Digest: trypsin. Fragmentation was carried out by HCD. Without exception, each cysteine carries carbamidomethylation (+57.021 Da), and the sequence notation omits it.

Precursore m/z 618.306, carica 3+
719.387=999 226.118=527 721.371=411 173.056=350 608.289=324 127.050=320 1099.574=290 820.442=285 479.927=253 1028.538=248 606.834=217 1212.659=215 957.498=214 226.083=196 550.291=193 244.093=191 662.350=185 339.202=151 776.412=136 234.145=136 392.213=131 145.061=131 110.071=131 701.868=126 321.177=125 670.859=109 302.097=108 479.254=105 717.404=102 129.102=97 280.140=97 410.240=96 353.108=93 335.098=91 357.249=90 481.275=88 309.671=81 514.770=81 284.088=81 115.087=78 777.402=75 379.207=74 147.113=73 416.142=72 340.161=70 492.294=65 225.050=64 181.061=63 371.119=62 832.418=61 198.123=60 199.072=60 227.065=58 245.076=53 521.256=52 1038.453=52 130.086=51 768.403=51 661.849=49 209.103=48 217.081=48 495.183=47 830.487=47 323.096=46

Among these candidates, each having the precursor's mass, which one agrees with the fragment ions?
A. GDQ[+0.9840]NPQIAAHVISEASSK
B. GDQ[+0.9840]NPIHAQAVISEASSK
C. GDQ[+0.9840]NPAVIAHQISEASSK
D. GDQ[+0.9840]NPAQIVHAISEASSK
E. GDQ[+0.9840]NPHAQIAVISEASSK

Final answer: A, GDQ[+0.9840]NPQIAAHVISEASSK. The number of matched b and y ions is 22 for A, 14 for B, 13 for C, 15 for D and 14 for E.

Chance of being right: 98%
Identified fragments: 147.113 is y1+, 234.145 is y2+, 321.177 is y3+, 392.213 is y4+, 521.256 is y5+, 608.289 is y6+, 721.371 is y7+, 820.442 is y8+, 957.498 is y9+, 479.254 is y9++, 1028.538 is y10+, 514.770 is y10++, 1099.574 is y11+, 550.291 is y11++, 1212.659 is y12+, 606.834 is y12++, 670.859 is y13++, 719.387 is y14++, 776.412 is y15++, 173.056 is b2+, 302.097 is b3+, 416.142 is b4+, 129.102 is y1-H2O+, 130.086 is y1-NH3+, 661.849 is y13-H2O++, 662.350 is y13-NH3++, 832.418 is y16-NH3++, 284.088 is b3-H2O+, 495.183 is b5-H2O+, 145.061 is a2+, 198.123 is int(PQ-CO), 199.072 is int(SE-H2O), 209.103 is int(AH), 217.081 is int(SE), 226.118 is int(PQ), 244.093 is int(Q[+0.9840]N), 245.076 is int(DQ[+0.9840]), 280.140 is int(AAH), 339.202 is int(PQI), 340.161 is int(NPQ), 379.207 is int(AAHV), 410.240 is int(PQIA), 481.275 is int(PQIAA), 110.071 is imm H